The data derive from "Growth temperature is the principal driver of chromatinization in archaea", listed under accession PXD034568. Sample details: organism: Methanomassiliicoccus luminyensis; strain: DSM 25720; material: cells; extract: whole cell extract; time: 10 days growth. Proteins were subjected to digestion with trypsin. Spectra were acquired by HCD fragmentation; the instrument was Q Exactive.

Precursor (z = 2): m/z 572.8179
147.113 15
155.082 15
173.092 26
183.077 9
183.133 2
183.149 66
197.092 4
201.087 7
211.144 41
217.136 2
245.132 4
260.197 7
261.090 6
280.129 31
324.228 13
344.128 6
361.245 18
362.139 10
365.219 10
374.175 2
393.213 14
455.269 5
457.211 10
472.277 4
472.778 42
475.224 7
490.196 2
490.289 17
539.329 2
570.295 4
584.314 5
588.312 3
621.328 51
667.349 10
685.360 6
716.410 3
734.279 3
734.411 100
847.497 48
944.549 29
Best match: EAPLLMETIK
Posterior probability: 99%
PTMs: none
Formula: C51H89N11O16S
Theoretical neutral mass: 1143.6209 Da
Share of listed intensity explained: 90%
From protein: phosphoribosylglycinamide formyltransferase 1 (MMINT_03630, R9T8R9)
Residues: 201-210
Peak annotations: y1 at 147.113, a2 at 173.092, b2-18 at 183.077, int. PL-28 at 183.149, b2 at 201.087, int. PL at 211.144, int. LM-28 at 217.136, int. LM at 245.132, y2 at 260.197, int. ME at 261.090, b3-18 at 280.129, int. PLL at 324.228, int. MET-18 at 344.128, y3 at 361.245, int. MET at 362.139, int. LME at 374.175, b4-18 at 393.213, int. PLLM at 455.269, y4-18 at 472.277, y8^2 at 472.778, int. LMET at 475.224, y4 at 490.289, int. PLLME at 584.314, y5 at 621.328, int. PLLMET at 685.360, y6 at 734.411, y7 at 847.497, y8 at 944.549